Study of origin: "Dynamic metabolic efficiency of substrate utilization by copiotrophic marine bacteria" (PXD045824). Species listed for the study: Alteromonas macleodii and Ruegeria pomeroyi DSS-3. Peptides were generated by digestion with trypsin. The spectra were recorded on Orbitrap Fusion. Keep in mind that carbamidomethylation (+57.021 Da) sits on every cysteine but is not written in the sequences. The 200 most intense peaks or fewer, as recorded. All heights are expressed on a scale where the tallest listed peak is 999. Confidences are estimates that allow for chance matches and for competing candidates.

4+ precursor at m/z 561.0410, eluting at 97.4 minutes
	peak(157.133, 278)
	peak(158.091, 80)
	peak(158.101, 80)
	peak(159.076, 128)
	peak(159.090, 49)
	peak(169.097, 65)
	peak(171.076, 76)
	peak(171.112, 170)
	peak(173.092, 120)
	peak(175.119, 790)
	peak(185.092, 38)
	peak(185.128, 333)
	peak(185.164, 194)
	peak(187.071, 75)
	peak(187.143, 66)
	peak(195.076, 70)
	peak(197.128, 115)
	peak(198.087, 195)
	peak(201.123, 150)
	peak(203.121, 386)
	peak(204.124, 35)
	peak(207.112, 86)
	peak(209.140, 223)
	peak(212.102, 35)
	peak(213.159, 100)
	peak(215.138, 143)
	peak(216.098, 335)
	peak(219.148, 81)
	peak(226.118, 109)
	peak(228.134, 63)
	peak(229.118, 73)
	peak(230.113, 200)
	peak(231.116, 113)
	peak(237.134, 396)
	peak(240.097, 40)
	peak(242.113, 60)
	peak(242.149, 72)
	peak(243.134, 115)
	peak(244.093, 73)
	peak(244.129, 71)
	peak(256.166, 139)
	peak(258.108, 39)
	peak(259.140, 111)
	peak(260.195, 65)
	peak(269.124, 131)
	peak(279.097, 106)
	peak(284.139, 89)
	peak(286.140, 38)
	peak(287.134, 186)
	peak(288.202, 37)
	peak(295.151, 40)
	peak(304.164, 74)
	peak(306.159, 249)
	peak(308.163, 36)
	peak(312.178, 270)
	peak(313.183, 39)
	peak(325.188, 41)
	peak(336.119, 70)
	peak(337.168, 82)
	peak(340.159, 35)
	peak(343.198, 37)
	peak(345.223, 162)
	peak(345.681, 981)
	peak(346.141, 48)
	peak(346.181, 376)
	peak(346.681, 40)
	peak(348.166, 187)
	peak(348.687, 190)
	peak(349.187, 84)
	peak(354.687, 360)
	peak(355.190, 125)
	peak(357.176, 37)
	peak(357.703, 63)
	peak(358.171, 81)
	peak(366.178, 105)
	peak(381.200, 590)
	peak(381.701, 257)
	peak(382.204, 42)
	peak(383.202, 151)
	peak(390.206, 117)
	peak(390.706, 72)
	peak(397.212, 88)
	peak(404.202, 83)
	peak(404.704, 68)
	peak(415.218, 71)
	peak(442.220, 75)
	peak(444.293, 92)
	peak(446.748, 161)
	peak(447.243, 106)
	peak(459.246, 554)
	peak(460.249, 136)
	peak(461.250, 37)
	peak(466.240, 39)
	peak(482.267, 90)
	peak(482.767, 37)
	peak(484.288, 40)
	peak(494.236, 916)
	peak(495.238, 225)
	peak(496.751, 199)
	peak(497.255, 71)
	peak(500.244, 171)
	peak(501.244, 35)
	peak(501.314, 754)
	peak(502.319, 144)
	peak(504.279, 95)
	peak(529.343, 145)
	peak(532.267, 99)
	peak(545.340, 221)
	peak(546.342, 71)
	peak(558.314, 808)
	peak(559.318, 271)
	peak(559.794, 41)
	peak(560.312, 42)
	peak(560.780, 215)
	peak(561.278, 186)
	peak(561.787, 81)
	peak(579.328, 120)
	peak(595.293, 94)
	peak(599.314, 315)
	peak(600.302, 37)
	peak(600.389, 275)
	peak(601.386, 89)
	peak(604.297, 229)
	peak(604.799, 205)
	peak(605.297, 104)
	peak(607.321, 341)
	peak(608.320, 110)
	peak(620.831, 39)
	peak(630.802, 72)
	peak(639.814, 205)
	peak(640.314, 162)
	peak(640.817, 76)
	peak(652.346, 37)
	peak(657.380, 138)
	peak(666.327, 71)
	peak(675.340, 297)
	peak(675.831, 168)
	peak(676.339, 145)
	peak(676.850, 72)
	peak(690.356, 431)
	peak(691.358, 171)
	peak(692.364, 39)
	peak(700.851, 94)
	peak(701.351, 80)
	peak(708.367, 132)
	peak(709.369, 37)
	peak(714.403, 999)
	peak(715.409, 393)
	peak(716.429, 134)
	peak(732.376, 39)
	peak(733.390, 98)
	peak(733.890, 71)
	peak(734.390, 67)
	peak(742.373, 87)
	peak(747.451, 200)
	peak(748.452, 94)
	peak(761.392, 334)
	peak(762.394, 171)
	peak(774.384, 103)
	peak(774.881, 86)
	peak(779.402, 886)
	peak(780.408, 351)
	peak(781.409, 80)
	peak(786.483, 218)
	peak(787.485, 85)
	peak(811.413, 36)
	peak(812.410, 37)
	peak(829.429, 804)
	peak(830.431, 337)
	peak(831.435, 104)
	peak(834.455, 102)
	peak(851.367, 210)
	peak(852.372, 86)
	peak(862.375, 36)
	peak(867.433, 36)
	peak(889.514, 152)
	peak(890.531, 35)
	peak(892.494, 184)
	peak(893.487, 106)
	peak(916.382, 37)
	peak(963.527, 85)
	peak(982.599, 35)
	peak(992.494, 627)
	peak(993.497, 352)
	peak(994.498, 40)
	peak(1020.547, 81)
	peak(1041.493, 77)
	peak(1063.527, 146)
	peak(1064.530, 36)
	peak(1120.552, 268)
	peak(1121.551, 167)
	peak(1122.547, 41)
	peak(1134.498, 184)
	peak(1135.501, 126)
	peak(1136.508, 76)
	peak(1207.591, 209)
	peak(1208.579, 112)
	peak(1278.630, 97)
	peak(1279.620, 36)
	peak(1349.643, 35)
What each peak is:
| m/z | ion |
|---|---|
| 157.133 | int AL-CO |
| 158.091 | y1-NH3 |
| 159.076 | int AS |
| 173.092 | int TA |
| 175.119 | y1 |
| 185.128 | int AL |
| 187.143 | int IT-CO |
| 197.128 | int IT-H2O |
| 198.087 | int ASG-H2O |
| 201.123 | int VE-CO |
| 209.140 | a2 |
| 212.102 | int AAS-H2O |
| 215.138 | int IT |
| 216.098 | int ASG |
| 229.118 | int VE |
| 230.113 | int AAS |
| 237.134 | b2 |
| 240.097 | int EQ-H2O |
| 242.149 | int QI |
| 256.166 | int ALA |
| 258.108 | int EQ |
| 279.097 | int YD |
| 287.134 | int AASG |
| 295.151 | y2-NH3 |
| 304.164 | b5^2 |
| 312.178 | y2 |
| 313.183 | y2+i |
| 325.188 | int QIT-H2O |
| 336.119 | int YDG |
| 343.198 | int QIT |
| 345.681 | b6-H2O^2 |
| 346.181 | b6-H2O^2+i |
| 346.681 | b6-H2O^2+2i |
| 348.166 | b3-H2O |
| 354.687 | b6^2 |
| 355.190 | b6^2+i |
| 357.176 | int VEQ |
| 357.703 | y6^2 |
| 366.178 | b3 |
| 381.200 | b7-H2O^2 |
| 381.701 | b7-H2O^2+i |
| 382.204 | b7-H2O^2+2i |
| 390.206 | b7^2 |
| 390.706 | b7^2+i |
| 415.218 | y7^2 |
| 442.220 | y3-NH3 |
| 446.748 | b8^2 |
| 459.246 | y3 |
| 460.249 | y3+i |
| 461.250 | y3+2i |
| 466.240 | a4 |
| 482.267 | b9^2 |
| 482.767 | b9^2+i |
| 494.236 | b4 |
| 495.238 | b4+i |
| 496.751 | y8^2 |
| 497.255 | y8^2+i |
| 532.267 | y9^2 |
| 558.314 | y4 |
| 559.318 | y4+i |
| 579.328 | a5 |
| 595.293 | y11-H2O^2 |
| 604.297 | y11^2 |
| 604.799 | y11^2+i |
| 605.297 | y11^2+2i |
| 607.321 | b5 |
| 608.320 | b5+i |
| 630.802 | y12-H2O^2 |
| 639.814 | y12^2 |
| 640.314 | y12^2+i |
| 640.817 | y12^2+2i |
| 657.380 | y5 |
| 666.327 | y13-H2O^2 |
| 675.340 | y13^2 |
| 690.356 | b6-H2O |
| 691.358 | b6-H2O+i |
| 692.364 | b6-H2O+2i |
| 708.367 | b6 |
| 709.369 | b6+i |
| 714.403 | y6 |
| 715.409 | y6+i |
| 761.392 | b7-H2O |
| 762.394 | b7-H2O+i |
| 779.402 | b7 |
| 780.408 | b7+i |
| 781.409 | b7+2i |
| 811.413 | y7-H2O |
| 812.410 | y7-NH3 |
| 829.429 | y7 |
| 830.431 | y7+i |
| 831.435 | y7+2i |
| 892.494 | b8 |
| 963.527 | b9 |
| 992.494 | y8 |
| 993.497 | y8+i |
| 994.498 | y8+2i |
| 1063.527 | y9 |
| 1064.530 | y9+i |
| 1120.552 | y10 |
| 1121.551 | y10+i |
| 1122.547 | y10+2i |
| 1207.591 | y11 |
| 1278.630 | y12 |
Suggested sequence: HVEQITALAASGAYDGVVFHR
Certainty: 99%
Mods: none
Molecular formula: C100H153N29O30
Precursor error: +0.5 ppm
Explained intensity: 67%
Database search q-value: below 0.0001
Source protein: Peptidyl-prolyl cis-trans isomerase (SPO2233, Q5LR96)
Position in protein: 44-64
Taxon: Ruegeria pomeroyi